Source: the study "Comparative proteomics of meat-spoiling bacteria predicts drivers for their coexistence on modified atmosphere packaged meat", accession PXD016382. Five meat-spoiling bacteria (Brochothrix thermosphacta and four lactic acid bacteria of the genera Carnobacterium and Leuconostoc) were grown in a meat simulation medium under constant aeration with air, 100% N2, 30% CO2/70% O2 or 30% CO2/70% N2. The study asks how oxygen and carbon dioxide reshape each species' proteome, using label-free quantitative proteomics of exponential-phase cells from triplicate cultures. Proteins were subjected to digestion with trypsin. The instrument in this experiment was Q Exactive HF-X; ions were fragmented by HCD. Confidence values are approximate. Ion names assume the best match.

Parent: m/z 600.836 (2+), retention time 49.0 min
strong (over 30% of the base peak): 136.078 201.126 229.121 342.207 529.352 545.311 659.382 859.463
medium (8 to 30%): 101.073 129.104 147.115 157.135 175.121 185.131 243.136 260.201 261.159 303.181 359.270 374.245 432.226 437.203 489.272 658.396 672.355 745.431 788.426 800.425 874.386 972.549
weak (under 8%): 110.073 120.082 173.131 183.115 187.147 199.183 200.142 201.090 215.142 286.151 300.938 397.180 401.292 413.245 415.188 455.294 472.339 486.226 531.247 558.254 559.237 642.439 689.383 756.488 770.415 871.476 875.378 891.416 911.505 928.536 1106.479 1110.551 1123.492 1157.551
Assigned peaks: a_2 at 201.126, b_2 at 229.121, y_8 at 859.463, b_3 at 342.207, y_6 at 659.382, y_7 at 788.426, y_2 at 261.159, y_9 at 972.549, int(IA) at 185.131, y_1-H2O at 129.104, y_4 at 489.272, int(IA-CO) at 157.135, y_3 at 374.245, y_1 at 147.115, b_4 at 413.245, y_7-H2O at 770.415, int(AE) at 201.090, int(EGID) at 415.188
Peptide call: DIIAEGIDINK
Assignment confidence: 99%
Calculated mass: 1199.6398 Da
Bonds covered: 8 of 10
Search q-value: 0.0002
Measured neutral mass: 1199.657 Da
Likely also present: QFYHLSDYSIIEQR (3+), giving y_1 at 175.121, y_2 at 303.181, y_3 at 432.226, y_4 at 545.311, y_5 at 658.396, y_6 at 745.431, b_7 at 891.416, y_9 at 1110.551